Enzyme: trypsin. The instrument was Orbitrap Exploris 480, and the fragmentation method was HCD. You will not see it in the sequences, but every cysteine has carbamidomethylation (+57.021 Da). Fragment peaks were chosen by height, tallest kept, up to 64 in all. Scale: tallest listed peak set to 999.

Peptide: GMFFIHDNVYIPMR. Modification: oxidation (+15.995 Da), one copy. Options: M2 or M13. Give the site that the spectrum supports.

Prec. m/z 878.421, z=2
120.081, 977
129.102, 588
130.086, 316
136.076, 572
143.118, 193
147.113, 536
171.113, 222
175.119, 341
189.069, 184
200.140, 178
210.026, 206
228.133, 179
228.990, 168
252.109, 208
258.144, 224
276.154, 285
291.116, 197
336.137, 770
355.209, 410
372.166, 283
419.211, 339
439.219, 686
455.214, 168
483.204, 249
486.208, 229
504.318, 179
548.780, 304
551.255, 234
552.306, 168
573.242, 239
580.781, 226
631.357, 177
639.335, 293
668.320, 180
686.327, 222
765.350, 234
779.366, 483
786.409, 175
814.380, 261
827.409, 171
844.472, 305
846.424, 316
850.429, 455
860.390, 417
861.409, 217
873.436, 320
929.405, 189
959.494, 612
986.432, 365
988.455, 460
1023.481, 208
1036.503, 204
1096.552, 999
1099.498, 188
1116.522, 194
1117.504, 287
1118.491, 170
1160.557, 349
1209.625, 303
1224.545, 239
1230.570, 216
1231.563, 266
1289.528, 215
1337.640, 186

It sits on M13: GMFFIHDNVYIPM(+15.99)R. Agreement with b3 at 336.137, y3 at 419.211 and y9 at 1160.557 is found for M13 but not for M2.

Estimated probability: 0.98
Assigned peaks:
immonium F 120.081
immonium Y 136.076
y1 175.119
b2 189.069
b3 336.137
y3-64 355.209
y3 419.211
a4 455.214
b4 483.204
y9-64^2 548.780
y9^2 580.781
y5-64 631.357
y7-64 844.472
precursor-64^2 846.424
y8-64 959.494
y8 1023.481
y9-64 1096.552
y9 1160.557
b10 1224.545
b11 1337.640